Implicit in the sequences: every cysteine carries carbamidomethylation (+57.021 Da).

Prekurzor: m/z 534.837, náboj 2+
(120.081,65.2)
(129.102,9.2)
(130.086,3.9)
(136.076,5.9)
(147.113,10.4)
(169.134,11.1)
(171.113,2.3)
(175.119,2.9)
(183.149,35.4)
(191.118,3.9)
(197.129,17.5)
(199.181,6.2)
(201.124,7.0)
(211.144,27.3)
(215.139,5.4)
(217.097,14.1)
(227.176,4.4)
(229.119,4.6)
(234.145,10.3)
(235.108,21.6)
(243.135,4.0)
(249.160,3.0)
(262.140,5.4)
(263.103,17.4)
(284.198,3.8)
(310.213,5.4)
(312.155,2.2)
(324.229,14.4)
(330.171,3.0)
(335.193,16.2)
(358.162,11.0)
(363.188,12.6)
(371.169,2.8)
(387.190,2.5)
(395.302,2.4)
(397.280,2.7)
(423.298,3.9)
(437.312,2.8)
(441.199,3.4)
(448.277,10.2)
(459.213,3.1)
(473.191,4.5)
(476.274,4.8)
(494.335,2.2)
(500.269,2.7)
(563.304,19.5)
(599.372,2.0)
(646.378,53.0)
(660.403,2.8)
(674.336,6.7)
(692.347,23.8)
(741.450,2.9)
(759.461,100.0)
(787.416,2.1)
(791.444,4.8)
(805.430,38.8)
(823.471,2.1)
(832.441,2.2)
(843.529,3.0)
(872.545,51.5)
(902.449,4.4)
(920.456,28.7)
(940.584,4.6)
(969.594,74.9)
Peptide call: VPIIIGLTDK [very strong]
Modifications: none; Calculated mass: 1067.6590 Da; Bond coverage: 8 of 9; Measured neutral mass: 1067.659 Da; Order not fixed by the main ion series: I5-G6
Annotated peaks:
129.102: y1-H2O
130.086: y1-NH3
147.113: y1
169.134: a2
171.113: IG internal
183.149: PI-CO internal
197.129: b2
199.181: II-CO internal
211.144: PI internal
215.139: LT internal
227.176: II internal
262.140: y2
284.198: IIG internal
310.213: b3
324.229: PII internal
363.188: y3
387.190: GLTD internal
395.302: a4
397.280: IIIG internal
423.298: b4
437.312: PIII internal
476.274: y4
494.335: PIIIG internal
646.378: y6
741.450: y7-H2O
759.461: y7
872.545: y8
969.594: y9
Probably mixed in: FDLEDLTSK, charge 2, m/z 534.27; its peaks: y2 234.145, b2 263.103, y3 335.193, y4 448.277, y5 563.304, y6 692.347, y7 805.430, y8 920.456

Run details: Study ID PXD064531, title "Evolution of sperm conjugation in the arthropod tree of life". For digestion, trypsin was used. Instrument = Orbitrap Fusion Lumos.